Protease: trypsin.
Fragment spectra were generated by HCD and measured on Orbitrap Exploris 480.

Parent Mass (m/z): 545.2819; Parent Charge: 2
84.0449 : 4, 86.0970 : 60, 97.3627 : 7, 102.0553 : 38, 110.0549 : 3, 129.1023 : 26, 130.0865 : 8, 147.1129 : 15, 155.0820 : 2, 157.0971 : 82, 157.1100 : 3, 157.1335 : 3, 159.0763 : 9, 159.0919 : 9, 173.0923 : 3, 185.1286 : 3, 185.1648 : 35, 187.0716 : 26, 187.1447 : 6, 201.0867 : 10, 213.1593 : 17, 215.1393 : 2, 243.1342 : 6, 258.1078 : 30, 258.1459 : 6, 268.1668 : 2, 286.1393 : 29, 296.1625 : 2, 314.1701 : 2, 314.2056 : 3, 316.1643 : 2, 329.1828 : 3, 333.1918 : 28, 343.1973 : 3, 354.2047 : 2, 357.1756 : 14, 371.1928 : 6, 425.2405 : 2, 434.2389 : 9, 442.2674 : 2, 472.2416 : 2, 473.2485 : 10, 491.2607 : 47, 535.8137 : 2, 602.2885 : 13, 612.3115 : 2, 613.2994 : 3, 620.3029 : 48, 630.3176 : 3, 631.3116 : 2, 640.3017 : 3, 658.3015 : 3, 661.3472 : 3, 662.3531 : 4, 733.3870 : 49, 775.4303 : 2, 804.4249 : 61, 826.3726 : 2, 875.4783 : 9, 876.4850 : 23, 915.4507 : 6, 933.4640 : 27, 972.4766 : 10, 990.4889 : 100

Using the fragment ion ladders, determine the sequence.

Converting the precursor at m/z 545.2819 (2+) to neutral mass gives 1088.549 Da.

y ions, from the C-terminus, starting at water plus a proton (19.018):
y1 147.1129: +128.0951 = K
y2 333.1918: +186.0789 = W
y3 434.2389: +101.0471 = T
y4 491.2607: +57.0218 = G
y5 620.3029: +129.0422 = E
y6 733.3870: +113.0841 = L/I
y7 804.4249: +71.0379 = A
y8 933.4640: +129.0391 = E
y9 990.4889: +57.0249 = G
The gap from the last y ion to the whole peptide (MH+) is 99.07, which corresponds to V

b series read N-terminus first; origin at a proton (1.007):
b? 157.0971: +156.0898 = possibly R, or G + V
b? 286.1393: +129.0422 = E
b? 357.1756: +71.0363 = A

The assignment is VGEALEGTWK, and calculation gives its mass as 1088.550 Da. The mass differences alone cannot distinguish L from I.

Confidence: high
Annotated peaks:
ion	m/z
imm E-H2O	84.0449
imm L/I	86.0970
imm E	102.0553
a2	129.1023
y1-NH3	130.0865
y1	147.1129
b2	157.0971
int(AL-CO)	157.1335
int(GT)	159.0763
imm W	159.0919
int(EA-CO)	173.0923
int(AL)	185.1286
int(GE)	187.0716
int(EA)	201.0867
int(LE-CO)	215.1393
int(LE)	243.1342
int(GEA)	258.1078
a3	258.1459
b3	286.1393
int(EAL-H2O)	296.1625
int(EAL)	314.1701
y2-NH3	316.1643
a4	329.1828
y2	333.1918
b4	357.1756
int(GEAL)	371.1928
y3	434.2389
y4-H2O	473.2485
y4	491.2607
y5-H2O	602.2885
y5	620.3029
y6	733.3870
y7	804.4249
y8-H2O	915.4507
y8	933.4640
y9-H2O	972.4766
y9	990.4889